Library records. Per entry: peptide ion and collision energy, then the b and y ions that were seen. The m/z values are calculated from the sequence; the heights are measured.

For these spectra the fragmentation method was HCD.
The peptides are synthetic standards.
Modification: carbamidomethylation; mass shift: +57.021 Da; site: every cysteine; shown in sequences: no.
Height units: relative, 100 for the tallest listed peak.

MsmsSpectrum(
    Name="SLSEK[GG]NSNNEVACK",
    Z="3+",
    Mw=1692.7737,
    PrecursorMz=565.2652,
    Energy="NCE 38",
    peaks={147.113: (30, "y1"), 201.123: (47, "b2"), 288.155: (6, "b3"), 307.143: (94, "y2"), 378.181: (100, "y3"), 477.249: (48, "y4"), 606.292: (18, "y5"), 639.299: (11, "y10²⁺"), 720.334: (21, "y6"), 834.377: (14, "y7"), 921.409: (29, "y8"), 1035.452: (34, "y9")}
)

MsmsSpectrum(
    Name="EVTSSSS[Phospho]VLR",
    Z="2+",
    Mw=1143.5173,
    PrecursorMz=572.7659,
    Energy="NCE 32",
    peaks={175.119: (68, "y1"), 229.118: (66, "b2"), 288.203: (32, "y2"), 330.166: (11, "b3"), 364.671: (11, "y6²⁺"), 387.271: (32, "y3"), 458.710: (10, "y8²⁺"), 554.270: (20, "y4"), 641.302: (21, "y5"), 728.334: (86, "y6"), 815.366: (73, "y7"), 916.414: (100, "y8")}
)

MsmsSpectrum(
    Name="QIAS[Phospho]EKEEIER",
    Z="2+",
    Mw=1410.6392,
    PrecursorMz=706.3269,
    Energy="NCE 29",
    peaks={175.119: (70, "y1"), 242.150: (28, "b2"), 304.162: (14, "y2"), 313.187: (11, "b3"), 417.246: (38, "y3"), 466.738: (10, "y7²⁺"), 546.288: (48, "y4"), 550.237: (12, "y8²⁺"), 642.298: (11, "y10²⁺"), 675.331: (100, "y5"), 803.426: (73, "y6"), 932.468: (35, "y7"), 1099.467: (12, "y8"), 1170.504: (8, "y9")}
)

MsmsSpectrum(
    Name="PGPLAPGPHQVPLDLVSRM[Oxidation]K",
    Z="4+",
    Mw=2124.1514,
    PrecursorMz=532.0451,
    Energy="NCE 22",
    peaks={147.113: (1, "y1"), 155.081: (34, "b2"), 252.134: (2, "b3"), 269.144: (2, "y4²⁺"), 318.679: (5, "y5²⁺"), 365.218: (5, "b4"), 375.221: (34, "y6²⁺"), 412.724: (5, "b9²⁺"), 432.734: (4, "y7²⁺"), 436.255: (20, "b5"), 476.754: (5, "b10²⁺"), 480.266: (2, "y12³⁺"), 512.617: (5, "y13³⁺"), 526.288: (24, "b11²⁺"), 531.624: (23, "y14³⁺"), 537.281: (19, "y4"), 537.802: (6, "y9²⁺"), 563.975: (49, "y15³⁺"), 587.337: (5, "y10²⁺"), 587.654: (26, "y16³⁺"), 590.330: (2, "b7"), 625.349: (15, "y17³⁺"), 631.356: (3, "b13²⁺"), 636.350: (12, "y5"), 651.366: (8, "y11²⁺"), 657.700: (100, "y18³⁺"), 660.356: (4, "b19³⁺"), 676.707: (83, "y19³⁺"), 688.870: (44, "b14²⁺"), 719.895: (4, "y12²⁺"), 745.412: (10, "b15²⁺"), 749.434: (3, "y6"), 845.459: (30, "y15²⁺"), 864.461: (3, "y7"), 880.977: (4, "y16²⁺")}
)

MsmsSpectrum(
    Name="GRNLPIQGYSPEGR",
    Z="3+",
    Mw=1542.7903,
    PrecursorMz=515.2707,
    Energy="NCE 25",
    peaks={175.119: (1, "y1"), 221.132: (2, "b4²⁺"), 229.622: (12, "y4²⁺"), 232.140: (6, "y2"), 269.658: (86, "b5²⁺"), 273.138: (9, "y5²⁺"), 326.200: (16, "b6²⁺"), 328.173: (1, "b3"), 354.669: (2, "y6²⁺"), 361.183: (3, "y3"), 390.230: (23, "b7²⁺"), 418.741: (15, "b8²⁺"), 441.257: (26, "b4"), 447.209: (9, "y8²⁺"), 458.236: (52, "y4"), 500.272: (8, "b9²⁺"), 538.310: (2, "b5"), 543.788: (5, "b10²⁺"), 545.268: (51, "y5"), 552.278: (5, "y10²⁺"), 651.394: (54, "b6"), 665.841: (3, "y12²⁺"), 708.331: (21, "y6"), 765.353: (100, "y7"), 779.452: (14, "b7"), 836.474: (16, "b8"), 893.411: (27, "y8"), 999.537: (3, "b9"), 1006.495: (2, "y9"), 1086.569: (2, "b10")}
)

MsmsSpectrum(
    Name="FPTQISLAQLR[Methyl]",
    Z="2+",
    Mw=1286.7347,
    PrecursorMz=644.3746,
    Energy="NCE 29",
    peaks={189.135: (11, "y1"), 245.128: (19, "b2"), 302.219: (5, "y2"), 346.176: (11, "b3"), 430.277: (9, "y3"), 471.790: (2, "y8²⁺"), 474.235: (16, "b4"), 501.314: (22, "y4"), 522.314: (4, "y9²⁺"), 570.840: (54, "y10²⁺"), 587.319: (12, "b5"), 614.398: (17, "y5"), 674.351: (2, "b6"), 701.430: (100, "y6"), 787.435: (2, "b7"), 814.515: (57, "y7"), 942.573: (29, "y8"), 1043.621: (52, "y9"), 1140.674: (5, "y10")}
)

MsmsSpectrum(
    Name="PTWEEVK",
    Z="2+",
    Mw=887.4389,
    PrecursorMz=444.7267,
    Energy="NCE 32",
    peaks={147.113: (40, "y1"), 199.108: (29, "b2"), 246.181: (39, "y2"), 345.676: (1, "y5²⁺"), 375.224: (15, "y3"), 385.187: (4, "b3"), 396.200: (1, "y6²⁺"), 504.266: (25, "y4"), 514.230: (11, "b4"), 643.272: (16, "b5"), 690.346: (76, "y5"), 742.341: (1, "b6"), 791.393: (100, "y6")}
)

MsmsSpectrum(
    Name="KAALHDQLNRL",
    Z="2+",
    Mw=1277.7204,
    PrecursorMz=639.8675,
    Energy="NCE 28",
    peaks={200.139: (5, "b2"), 271.176: (11, "b3"), 288.203: (4, "y2"), 384.261: (37, "b4"), 402.246: (12, "y3"), 448.241: (31, "y7²⁺"), 504.783: (10, "y8²⁺"), 515.330: (7, "y4"), 521.319: (34, "b5"), 540.301: (60, "y9²⁺"), 574.320: (27, "b10²⁺"), 575.820: (70, "y10²⁺"), 636.346: (39, "b6"), 643.389: (66, "y5"), 758.416: (60, "y6"), 764.405: (4, "b7"), 877.489: (7, "b8"), 895.474: (100, "y7"), 1008.559: (28, "y8"), 1079.596: (21, "y9"), 1150.633: (18, "y10")}
)

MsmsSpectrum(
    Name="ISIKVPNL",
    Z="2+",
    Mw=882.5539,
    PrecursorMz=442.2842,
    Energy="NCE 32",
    peaks={132.102: (21, "y1"), 201.123: (31, "b2"), 246.145: (14, "y2"), 343.198: (100, "y3"), 442.266: (42, "y4"), 541.371: (48, "b5"), 570.361: (15, "y5"), 638.424: (3, "b6"), 683.445: (15, "y6"), 752.466: (8, "b7"), 770.477: (19, "y7")}
)

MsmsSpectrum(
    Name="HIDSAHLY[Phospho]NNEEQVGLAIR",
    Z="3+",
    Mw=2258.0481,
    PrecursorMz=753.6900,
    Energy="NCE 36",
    peaks={175.119: (45, "y1"), 251.150: (63, "b2"), 288.203: (10, "y2"), 331.156: (74, "b6²⁺"), 359.240: (25, "y3"), 366.177: (11, "b3"), 387.698: (16, "b7²⁺"), 453.209: (4, "b4"), 472.324: (15, "y4"), 509.213: (35, "b8²⁺"), 524.246: (63, "b5"), 529.346: (100, "y5"), 566.235: (20, "b9²⁺"), 623.256: (28, "b10²⁺"), 628.414: (61, "y6"), 661.305: (42, "b6"), 687.777: (24, "b11²⁺"), 752.299: (12, "b12²⁺"), 756.473: (66, "y7"), 774.389: (18, "b7"), 885.515: (53, "y8"), 1014.558: (33, "y9"), 1017.419: (5, "b8"), 1128.601: (21, "y10"), 1131.462: (4, "b9"), 1242.644: (25, "y11"), 1485.673: (15, "y12"), 1598.757: (5, "y13")}
)

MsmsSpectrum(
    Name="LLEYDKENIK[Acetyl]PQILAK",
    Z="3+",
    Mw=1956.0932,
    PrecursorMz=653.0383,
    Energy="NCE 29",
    peaks={147.113: (15, "y1"), 218.150: (13, "y2"), 227.175: (48, "b2"), 331.234: (13, "y3"), 335.218: (12, "y6²⁺"), 356.218: (6, "b3"), 420.271: (4, "y7²⁺"), 444.318: (8, "y4"), 572.377: (1, "y5"), 644.843: (2, "b10²⁺"), 662.403: (13, "y11²⁺"), 669.429: (100, "y6"), 719.917: (14, "y12²⁺"), 801.448: (42, "y13²⁺"), 839.535: (28, "y7"), 865.970: (88, "y14²⁺"), 891.446: (5, "b7"), 922.512: (23, "y15²⁺"), 952.619: (6, "y8"), 1005.489: (9, "b8"), 1066.662: (12, "y9"), 1118.573: (8, "b9"), 1195.704: (9, "y10"), 1288.678: (2, "b10")}
)

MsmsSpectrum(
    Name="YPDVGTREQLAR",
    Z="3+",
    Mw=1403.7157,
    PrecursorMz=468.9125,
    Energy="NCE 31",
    peaks={175.119: (10, "y1"), 261.123: (4, "b2"), 359.240: (1, "y3"), 376.150: (2, "b3"), 437.249: (3, "y7²⁺"), 465.759: (35, "y8²⁺"), 487.299: (1, "y4"), 515.294: (83, "y9²⁺"), 572.807: (100, "y10²⁺"), 616.341: (2, "y5"), 621.333: (93, "y11²⁺")}
)